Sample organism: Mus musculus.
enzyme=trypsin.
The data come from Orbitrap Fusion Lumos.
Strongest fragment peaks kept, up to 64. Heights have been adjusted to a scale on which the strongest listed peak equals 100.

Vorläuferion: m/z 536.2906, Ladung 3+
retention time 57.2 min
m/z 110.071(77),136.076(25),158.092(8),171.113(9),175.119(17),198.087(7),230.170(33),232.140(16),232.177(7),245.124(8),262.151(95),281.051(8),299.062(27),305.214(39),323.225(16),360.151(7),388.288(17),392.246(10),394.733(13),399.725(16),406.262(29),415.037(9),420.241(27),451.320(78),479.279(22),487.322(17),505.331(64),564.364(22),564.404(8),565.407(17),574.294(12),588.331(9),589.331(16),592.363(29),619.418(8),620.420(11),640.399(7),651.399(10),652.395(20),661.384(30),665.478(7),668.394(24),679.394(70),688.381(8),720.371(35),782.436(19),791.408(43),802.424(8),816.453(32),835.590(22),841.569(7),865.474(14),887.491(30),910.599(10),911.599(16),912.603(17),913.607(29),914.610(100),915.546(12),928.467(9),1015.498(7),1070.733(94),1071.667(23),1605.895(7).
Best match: [TMTpro]-SSLSHAMVIDSR
Certainty: confident
Precursor mass error: +1.9 ppm; Explained intensity: 41%; Bond coverage: 9 of 11; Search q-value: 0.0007; Protein's organism: Mus musculus; Observed mass: 1605.850 Da
Annotation: 175.119 y1; 262.151 y2; 589.331 y5; 720.371 y6; 791.408 y7; 928.467 y8; 1015.498 y9; 392.246 b1; 479.279 b2; 592.363 b3; 679.394 b4; 816.453 b5; 887.491 b6; 158.092 y1-NH3; 245.124 y2-NH3; 360.151 y3-NH3; 661.384 b4-H2O; 399.725 b5-H2O^2+; 564.364 a3; 651.399 a4; 110.071 imm. H; 305.214 whole tag